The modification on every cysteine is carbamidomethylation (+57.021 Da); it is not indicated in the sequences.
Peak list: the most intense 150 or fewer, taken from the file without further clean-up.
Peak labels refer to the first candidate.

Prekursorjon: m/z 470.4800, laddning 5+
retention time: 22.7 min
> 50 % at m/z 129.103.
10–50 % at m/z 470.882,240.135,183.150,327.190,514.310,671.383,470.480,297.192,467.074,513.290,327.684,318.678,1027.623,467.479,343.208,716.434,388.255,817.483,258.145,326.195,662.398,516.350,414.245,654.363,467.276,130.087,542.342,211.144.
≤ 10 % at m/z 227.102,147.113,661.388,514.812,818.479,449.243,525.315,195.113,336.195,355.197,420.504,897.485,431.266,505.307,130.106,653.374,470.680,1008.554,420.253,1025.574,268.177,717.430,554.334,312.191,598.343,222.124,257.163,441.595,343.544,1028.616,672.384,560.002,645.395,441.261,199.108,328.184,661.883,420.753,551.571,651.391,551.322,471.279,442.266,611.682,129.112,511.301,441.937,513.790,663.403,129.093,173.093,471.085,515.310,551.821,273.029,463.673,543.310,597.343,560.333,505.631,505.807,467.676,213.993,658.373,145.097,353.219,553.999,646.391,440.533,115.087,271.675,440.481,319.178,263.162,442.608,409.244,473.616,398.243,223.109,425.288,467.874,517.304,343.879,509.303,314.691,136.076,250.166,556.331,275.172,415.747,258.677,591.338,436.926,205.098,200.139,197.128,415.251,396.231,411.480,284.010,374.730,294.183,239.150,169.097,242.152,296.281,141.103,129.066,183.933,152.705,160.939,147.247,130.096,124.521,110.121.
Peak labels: 147.11 is y(1) | 275.17 is y(2) | 388.26 is y(3) | 516.35 is y(4) | 258.68 is y(4)++ | 645.40 is y(5) | 716.43 is y(6) | 817.48 is y(7) | 409.24 is y(7)++ | 1027.62 is y(9) | 514.31 is y(9)++ | 343.21 is y(9)+++ | 662.40 is y(12)++ | 441.94 is y(12)+++ | 560.00 is y(15)+++ | 414.25 is b(3) | 542.34 is b(4) | 271.68 is b(4)++ | 671.38 is b(5) | 336.20 is b(5)++ | 897.49 is b(7) | 449.24 is b(7)++ | 1025.57 is b(8) | 513.29 is b(8)++ | 597.34 is b(10)++ | 661.39 is b(11)++ | 441.26 is b(11)+++ | 473.62 is b(12)+++ | 511.30 is b(13)+++ | 611.68 is b(16)+++ | 129.10 is y(1)-H2O | 130.09 is y(1)-NH3 | 257.16 is y(2)-H2O | 258.15 is y(2)-NH3 | 250.17 is y(4)-NH3++ | 314.69 is y(5)-NH3++ | 505.31 is y(9)-H2O++ | 268.18 is b(2)-NH3 | 396.23 is b(3)-H2O | 525.32 is b(4)-NH3 | 263.16 is b(4)-NH3++ | 653.37 is b(5)-H2O | 654.36 is b(5)-NH3 | 327.19 is b(5)-H2O++ | 327.68 is b(5)-NH3++ | 1008.55 is b(8)-NH3 | 467.07 is prec-NH3^5 | 470.48 is prec^5 | 141.10 is internal PA-CO | 145.10 is internal TA-CO | 169.10 is internal PA | 173.09 is internal TA | 183.15 is internal PL-CO | 199.11 is internal EP-CO | 200.14 is internal AK | 211.14 is internal PL | 227.10 is internal EP | 242.15 is internal LQ | 294.18 is internal PLT-H2O | 297.19 is internal KPA | 312.19 is internal PLT | 355.20 is internal KEP | 425.29 is internal KPAK | 442.27 is internal AEKL | 129.11 is immonium R | 328.18 is b(5)-NH3++ iso1 | 343.54 is y(9)+++ iso1 | 343.88 is y(9)+++ iso2 | 415.25 is b(3) iso1 | 441.60 is b(11)+++ iso1 | 467.28 is prec-NH3^5 iso1 | 467.48 is prec-NH3^5 iso2 | 467.68 is prec-NH3^5 iso3 | 470.68 is prec^5 iso1 | 505.81 is y(9)-H2O++ iso1 | 513.79 is b(8)++ iso1 | 514.81 is y(9)++ iso1 | 515.31 is y(9)++ iso2 | 560.33 is y(15)+++ iso1 | 672.38 is b(5) iso1
Candidates:
  KREKEPEKPAKPLTAEKLQK (confidence 0.99)
PTMs: none
Monoisotopic mass: 2347.3587 Da
Precursor error: +2.1 ppm
Explained intensity: 71%
Neutral mass: 2347.364 Da
Order taken from the database: K1-E3, P6-E7, P9-A10

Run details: Organism(s): Homo sapiens. Peptides were generated by digestion with trypsin. Note that fragmentation was by HCD.